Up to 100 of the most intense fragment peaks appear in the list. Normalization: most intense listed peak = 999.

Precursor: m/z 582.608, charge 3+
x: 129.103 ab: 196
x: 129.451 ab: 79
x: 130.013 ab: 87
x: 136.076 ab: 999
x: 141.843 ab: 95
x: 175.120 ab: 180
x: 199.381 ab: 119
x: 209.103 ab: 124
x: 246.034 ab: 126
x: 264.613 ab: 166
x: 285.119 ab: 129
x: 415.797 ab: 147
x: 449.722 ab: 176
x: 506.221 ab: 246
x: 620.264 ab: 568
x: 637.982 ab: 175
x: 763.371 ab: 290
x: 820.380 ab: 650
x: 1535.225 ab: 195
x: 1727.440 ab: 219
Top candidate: RKYDEAYSLNSEDR
Confidence: probable
Close rivals: none in contention
Elemental formula: C73H112N22O28; Share of listed intensity explained: 59%; Backbone bonds with an ion: 5 of 13; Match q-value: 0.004; Neutral mass: 1744.802 Da; Stretches of unproven order: R1-A6, S8-L9, S11-D13
Assigned peaks: 175.120 (y1 +R); 506.221 (y4 +SED); 620.264 (y5 +N); 820.380 (y7 +SL); 763.371 (b6); 136.076 (imm(Y))

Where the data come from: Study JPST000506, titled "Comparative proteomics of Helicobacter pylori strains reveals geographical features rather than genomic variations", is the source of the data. The sample: organism: Helicobacter pylori. Proteolytic enzyme: trypsin.